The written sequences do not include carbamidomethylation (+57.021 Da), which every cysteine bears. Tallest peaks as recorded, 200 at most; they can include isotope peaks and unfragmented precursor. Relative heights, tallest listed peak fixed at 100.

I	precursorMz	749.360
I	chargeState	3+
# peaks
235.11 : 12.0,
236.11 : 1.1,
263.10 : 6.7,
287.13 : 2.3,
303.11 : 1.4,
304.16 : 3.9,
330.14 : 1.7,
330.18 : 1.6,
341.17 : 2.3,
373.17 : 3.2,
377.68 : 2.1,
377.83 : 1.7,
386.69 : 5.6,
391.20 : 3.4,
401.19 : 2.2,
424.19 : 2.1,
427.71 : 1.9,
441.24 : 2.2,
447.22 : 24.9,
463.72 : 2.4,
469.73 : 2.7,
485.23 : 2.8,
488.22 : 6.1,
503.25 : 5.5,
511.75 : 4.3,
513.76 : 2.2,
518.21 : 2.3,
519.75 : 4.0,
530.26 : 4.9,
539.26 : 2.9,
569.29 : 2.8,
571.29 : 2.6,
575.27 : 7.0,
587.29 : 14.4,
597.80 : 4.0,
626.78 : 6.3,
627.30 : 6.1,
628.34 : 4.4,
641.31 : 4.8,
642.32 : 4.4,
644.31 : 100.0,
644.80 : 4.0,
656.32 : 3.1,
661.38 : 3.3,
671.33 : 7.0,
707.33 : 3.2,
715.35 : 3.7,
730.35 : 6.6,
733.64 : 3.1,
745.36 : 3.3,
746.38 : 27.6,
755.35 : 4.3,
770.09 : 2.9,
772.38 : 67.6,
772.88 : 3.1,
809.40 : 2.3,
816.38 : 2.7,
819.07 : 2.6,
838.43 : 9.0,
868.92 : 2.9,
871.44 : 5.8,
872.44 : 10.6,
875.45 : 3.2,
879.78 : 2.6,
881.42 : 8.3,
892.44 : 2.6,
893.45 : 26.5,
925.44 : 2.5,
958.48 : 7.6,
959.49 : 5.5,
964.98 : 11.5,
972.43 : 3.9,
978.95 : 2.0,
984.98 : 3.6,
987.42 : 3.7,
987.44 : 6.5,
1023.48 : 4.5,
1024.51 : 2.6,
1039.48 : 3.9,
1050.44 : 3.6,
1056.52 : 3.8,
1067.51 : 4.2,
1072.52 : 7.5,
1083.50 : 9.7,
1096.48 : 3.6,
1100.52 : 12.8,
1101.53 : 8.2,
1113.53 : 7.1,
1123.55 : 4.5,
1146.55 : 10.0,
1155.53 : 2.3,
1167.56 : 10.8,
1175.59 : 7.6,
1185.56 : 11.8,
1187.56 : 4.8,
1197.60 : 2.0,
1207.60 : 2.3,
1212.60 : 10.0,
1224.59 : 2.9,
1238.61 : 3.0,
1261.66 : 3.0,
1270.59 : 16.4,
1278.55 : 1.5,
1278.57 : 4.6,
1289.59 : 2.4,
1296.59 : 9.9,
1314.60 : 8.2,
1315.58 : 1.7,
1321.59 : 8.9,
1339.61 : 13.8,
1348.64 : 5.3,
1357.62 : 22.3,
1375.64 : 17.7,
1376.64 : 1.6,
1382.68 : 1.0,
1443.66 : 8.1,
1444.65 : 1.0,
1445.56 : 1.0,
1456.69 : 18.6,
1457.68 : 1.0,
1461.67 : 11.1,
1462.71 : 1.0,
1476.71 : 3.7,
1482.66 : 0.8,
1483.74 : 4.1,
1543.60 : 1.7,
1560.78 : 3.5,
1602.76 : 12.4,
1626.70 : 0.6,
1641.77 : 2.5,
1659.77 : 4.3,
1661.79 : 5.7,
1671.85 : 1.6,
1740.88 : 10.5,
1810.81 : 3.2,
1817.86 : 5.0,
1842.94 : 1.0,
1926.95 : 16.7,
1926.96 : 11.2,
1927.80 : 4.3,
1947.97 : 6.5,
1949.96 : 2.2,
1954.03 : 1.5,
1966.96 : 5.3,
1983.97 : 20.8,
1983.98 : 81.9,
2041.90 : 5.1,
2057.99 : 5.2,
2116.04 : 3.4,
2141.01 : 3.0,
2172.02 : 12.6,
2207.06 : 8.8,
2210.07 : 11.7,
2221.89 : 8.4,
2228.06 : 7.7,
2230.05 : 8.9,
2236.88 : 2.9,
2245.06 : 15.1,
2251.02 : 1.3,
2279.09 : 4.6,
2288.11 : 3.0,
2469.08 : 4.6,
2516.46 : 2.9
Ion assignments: 644.31 y5, 772.38 y6, 1357.62 b13-H2O, 1983.97 y18, 1456.69 b14-H2O, 1375.64 b13, 1926.95 y17, 1270.59 b12-H2O, 587.29 y4, 1100.52 b10, 1602.76 b15, 235.11 a2, 1146.55 y10, 1083.50 b10-NH3, 958.48 y8, 1072.52 a10, 263.10 b2, 987.44 b9, 627.30 y5-NH3, 488.22 b5, 871.44 y7, 386.69 y6(2+), 959.49 y8 iso1, 1966.96 y18-NH3, 530.26 y9(2+), 1187.56 b11, 1659.77 b16, 755.35 y6-NH3, 644.80 b12(2+), 304.16 y2, 569.29 y4-H2O, 1641.77 b16-H2O, 377.68 y6-H2O(2+), 424.19 int ASQH, 427.71 y7-NH3(2+), 1671.85 y14, 1376.64 b13 iso1, 236.11 a2 iso1
Peptide: DFGPASQHFLSTSVQGPWER
Assignment confidence: 99%
Calculated mass: 2245.0552 Da; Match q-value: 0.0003; Protein match: Dystrophin (DMD, P11532); Position in protein: 3044-3063; Organism: Homo sapiens; Precursor neutral mass: 2245.058 Da; Residues whose order the peaks leave open: D1-F2, P4-A5, Q7-F9, P17-W18, E19-R20

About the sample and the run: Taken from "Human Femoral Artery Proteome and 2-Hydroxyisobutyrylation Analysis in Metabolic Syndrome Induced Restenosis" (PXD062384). The material is from Homo sapiens. Proteins were digested with trypsin. Analysis was carried out on timsTOF Pro. Charge deconvolution was applied to those fragments whose charge was readable.